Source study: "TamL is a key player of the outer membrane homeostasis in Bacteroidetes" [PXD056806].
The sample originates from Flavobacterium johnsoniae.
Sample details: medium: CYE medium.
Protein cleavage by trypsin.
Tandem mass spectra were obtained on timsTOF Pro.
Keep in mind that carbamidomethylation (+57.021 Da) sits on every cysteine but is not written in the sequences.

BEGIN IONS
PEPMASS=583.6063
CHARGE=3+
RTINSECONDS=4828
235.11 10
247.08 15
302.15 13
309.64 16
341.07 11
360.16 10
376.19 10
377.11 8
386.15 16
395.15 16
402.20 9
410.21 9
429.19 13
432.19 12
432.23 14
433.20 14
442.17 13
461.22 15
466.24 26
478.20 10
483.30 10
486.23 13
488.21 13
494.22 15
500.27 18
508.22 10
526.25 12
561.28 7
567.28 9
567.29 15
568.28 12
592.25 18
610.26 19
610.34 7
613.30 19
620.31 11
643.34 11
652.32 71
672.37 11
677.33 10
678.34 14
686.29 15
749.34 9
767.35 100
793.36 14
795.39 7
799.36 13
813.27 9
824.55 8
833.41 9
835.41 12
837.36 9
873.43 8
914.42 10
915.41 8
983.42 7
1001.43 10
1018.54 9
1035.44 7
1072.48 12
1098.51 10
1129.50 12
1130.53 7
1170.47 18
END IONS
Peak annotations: 360.16 int(DML); 376.19 b3; 466.24 y3; 620.31 b5; 652.32 y4; 677.33 b6; 749.34 y5-H2O; 767.35 y5; 835.41 b8; 914.42 y6; 983.42 y7-H2O; 1001.43 y7; 1072.48 y8; 1129.50 y9
First choice: IFDMLGASFDWYQR
Confidence: almost certain
Chemical formula: C82H113N19O22S | Calculated monoisotopic mass: 1747.8028 Da | Backbone bonds with an ion: 8 of 13 | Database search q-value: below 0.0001 | Measured neutral mass: 1747.797 Da | Order not fixed by the main ion series: I1-D3, M4-L5, Y12-R14